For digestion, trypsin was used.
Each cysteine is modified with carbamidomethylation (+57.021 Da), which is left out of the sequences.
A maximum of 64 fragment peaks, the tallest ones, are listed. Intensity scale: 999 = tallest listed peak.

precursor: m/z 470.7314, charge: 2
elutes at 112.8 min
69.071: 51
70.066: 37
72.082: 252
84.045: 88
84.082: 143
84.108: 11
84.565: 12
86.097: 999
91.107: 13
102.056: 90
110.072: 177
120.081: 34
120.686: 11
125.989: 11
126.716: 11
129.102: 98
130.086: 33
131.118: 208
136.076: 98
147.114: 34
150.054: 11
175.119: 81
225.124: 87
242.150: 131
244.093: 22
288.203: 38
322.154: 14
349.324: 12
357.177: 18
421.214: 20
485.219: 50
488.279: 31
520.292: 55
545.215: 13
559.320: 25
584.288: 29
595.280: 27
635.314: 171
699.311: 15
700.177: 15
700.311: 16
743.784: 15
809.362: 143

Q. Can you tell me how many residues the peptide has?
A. A total of 7 residues.

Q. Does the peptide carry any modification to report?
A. Yes. Present: oxidation on M6.

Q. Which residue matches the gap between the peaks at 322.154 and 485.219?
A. Gap 163.065: tyrosine (Y), residue mass 163.063.

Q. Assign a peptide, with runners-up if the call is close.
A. IQDVYM[Oxidation]R
Chance of being right: 99%

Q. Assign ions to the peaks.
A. 86.097: Imm-L/I, 72.082: Imm-V, 635.314: y5-CH4SO, 809.362: y6-H2O, 242.150: b2, 136.076: Imm-Y, 84.045: Imm-Q-NH3, 225.124: b2-NH3, 175.119: y1, 520.292: y4-CH4SO, 485.219: y3, 584.288: y4, 244.093: QD internal, 357.177: b3, 699.311: y5, 322.154: y2